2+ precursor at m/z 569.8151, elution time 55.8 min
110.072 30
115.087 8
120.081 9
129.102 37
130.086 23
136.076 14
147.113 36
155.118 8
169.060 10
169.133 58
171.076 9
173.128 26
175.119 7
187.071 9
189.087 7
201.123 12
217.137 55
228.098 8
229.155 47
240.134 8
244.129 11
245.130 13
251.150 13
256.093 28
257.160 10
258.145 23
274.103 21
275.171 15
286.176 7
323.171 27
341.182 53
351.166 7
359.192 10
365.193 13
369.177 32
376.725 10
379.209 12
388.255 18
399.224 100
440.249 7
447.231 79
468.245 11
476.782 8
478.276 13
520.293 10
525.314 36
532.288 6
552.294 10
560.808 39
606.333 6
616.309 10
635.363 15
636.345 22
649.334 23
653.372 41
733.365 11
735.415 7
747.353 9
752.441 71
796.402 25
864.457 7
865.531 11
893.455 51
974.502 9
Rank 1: EGSIVQHLQK
Confidence: very high
Close rivals: nothing close
Modifications: none
Precursor error: +1.3 ppm
Matched intensity: 44%
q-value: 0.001
Source protein: Cytoplasm protein (A0A0F7SJK3)
Neutral mass: 1137.616 Da
Specificity: one end was not made by the enzyme
Order not fixed by the main ion series: E1-G2
What each peak is:
| m/z | ion |
|---|---|
| 752.441 | y6 |
| 653.372 | y5 |
| 560.808 | p-H2O(2+) |
| 129.102 | y1-H2O |
| 525.314 | y4 |
| 147.113 | y1 |
| 369.177 | b4-H2O |
| 110.072 | Imm-H |
| 256.093 | b3-H2O |
| 130.086 | y1-NH3 |
| 258.145 | y2-NH3 |
| 636.345 | y5-NH3 |
| 274.103 | b3 |
| 388.255 | y3 |
| 275.171 | y2 |
| 365.193 | int VQH |
| 478.276 | int IVQH |
| 379.209 | int QHL |
| 468.245 | b5-H2O |
| 865.531 | y7 |
| 733.365 | b7-H2O |
| 257.160 | y2-H2O |
| 169.060 | b2-H2O |
| 376.725 | y6(2+) |
| 187.071 | b2 |
| 974.502 | b9-H2O |
| 476.782 | y8(2+) |
| 864.457 | b8 |
| 735.415 | y6-NH3 |

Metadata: Species sampled: Phaffia rhodozyma. Conditions of this sample: strain: CBS 6938; genotype: wild type; material: cells; time: 12 h culture; extract: K-ε-GG ubiquitin remnant peptide enrichment. The protease used was trypsin. MS2 spectra: HCD, acquired on Q Exactive HF-X.